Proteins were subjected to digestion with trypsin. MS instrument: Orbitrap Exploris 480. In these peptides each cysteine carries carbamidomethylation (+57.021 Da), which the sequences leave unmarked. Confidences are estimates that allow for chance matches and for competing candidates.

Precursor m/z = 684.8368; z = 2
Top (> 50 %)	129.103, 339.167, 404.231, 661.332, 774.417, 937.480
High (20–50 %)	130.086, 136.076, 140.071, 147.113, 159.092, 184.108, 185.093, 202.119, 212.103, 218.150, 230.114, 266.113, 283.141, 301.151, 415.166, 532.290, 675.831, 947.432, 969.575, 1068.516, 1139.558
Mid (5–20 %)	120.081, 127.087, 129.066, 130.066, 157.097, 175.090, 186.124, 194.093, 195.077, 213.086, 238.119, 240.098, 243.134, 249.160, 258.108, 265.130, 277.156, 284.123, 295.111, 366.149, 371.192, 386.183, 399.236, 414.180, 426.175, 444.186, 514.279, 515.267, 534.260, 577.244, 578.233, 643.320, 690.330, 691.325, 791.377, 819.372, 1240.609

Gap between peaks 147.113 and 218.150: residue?
For a gap of 71.037, the match is alanine (A), with residue mass 71.037.

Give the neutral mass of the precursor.
Mass (neutral) 1367.659 Da, computed as (m/z − 1.00728) × 2.

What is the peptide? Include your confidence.
- QTAMYIEQWAK (prob. 99%)

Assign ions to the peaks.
{"y7": 937.480, "y6": 774.417, "y5": 661.332, "y1-18": 129.103, "y3": 404.231, "b2": 230.114, "y9": 1139.558, "imm W": 159.092, "b2-18": 212.103, "y1": 147.113, "imm Y": 136.076, "precursor-18^2": 675.831, "y8": 1068.516, "y2": 218.150, "b4-17": 415.166, "b8-18": 947.432, "b3-18": 283.141, "y4": 532.290, "a2": 202.119, "y1-17": 130.086, "b3": 301.151, "y4-17": 515.267, "b5-18": 577.244, "IEQ internal": 371.192, "b3-17": 284.123, "b7-18": 819.372, "EQ internal": 258.108, "YI-28 internal": 249.160, "b2-17": 213.086, "b4-18": 414.180, "b6-18": 690.330, "b5-17": 578.233, "y5-18": 643.320, "EQ-18 internal": 240.098, "QWA internal": 386.183, "y4-18": 514.279, "y10": 1240.609, "YIEQ internal": 534.260, "AMY internal": 366.149, "YI internal": 277.156, "MY internal": 295.111, "IE internal": 243.134, "EQW-18 internal": 426.175, "EQW internal": 444.186}

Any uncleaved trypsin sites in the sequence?
Missed cleavages: none.

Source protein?
ABC-type dipeptide transport system, periplasmic component (Ferpe_1462, H9UDD8), residues 454 to 464.

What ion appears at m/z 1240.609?
Ion y10 is the peak at m/z 1240.609: the last 10 residues (TAMYIEQWAK), charge 1+.